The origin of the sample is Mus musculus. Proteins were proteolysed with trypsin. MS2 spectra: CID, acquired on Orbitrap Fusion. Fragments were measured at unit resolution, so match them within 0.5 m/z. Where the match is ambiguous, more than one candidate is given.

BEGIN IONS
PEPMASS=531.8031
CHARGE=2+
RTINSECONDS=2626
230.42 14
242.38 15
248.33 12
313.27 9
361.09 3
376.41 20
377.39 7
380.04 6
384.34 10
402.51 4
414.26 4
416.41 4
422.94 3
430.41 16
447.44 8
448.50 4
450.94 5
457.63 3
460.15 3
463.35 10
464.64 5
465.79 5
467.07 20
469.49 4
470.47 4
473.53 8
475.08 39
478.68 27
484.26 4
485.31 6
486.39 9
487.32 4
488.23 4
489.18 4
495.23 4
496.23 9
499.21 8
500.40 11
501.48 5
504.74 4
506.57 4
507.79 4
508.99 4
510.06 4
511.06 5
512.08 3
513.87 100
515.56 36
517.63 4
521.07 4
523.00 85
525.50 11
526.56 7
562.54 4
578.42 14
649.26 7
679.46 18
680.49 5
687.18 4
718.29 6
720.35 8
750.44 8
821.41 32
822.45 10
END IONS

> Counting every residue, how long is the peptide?
A total of 8 residues.

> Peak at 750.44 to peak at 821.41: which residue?
Gap: 70.97 | Match: alanine (A) | Residue mass: 71.04

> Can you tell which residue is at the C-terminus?
Lysine, i.e. K.

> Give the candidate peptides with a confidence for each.
  IQAATDSK[+229.1629]: 99%

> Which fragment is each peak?
m/z 242.38: b2
m/z 313.27: b3
m/z 376.41: y1
m/z 377.39: y1 13C
m/z 384.34: b4
m/z 463.35: y2
m/z 485.31: b5
m/z 523.00: parent-H2O++
m/z 578.42: y3
m/z 679.46: y4
m/z 680.49: y4 13C
m/z 750.44: y5
m/z 821.41: y6
m/z 822.45: y6 13C

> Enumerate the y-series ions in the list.
y1, y2, y3, y4, y5 and y6.

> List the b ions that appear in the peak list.
b2, b3, b4 and b5.

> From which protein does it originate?
Cell surface hyaluronidase (Cemip2, Q5FWI3), residues 1154 to 1161.

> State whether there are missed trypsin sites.
No missed cleavages.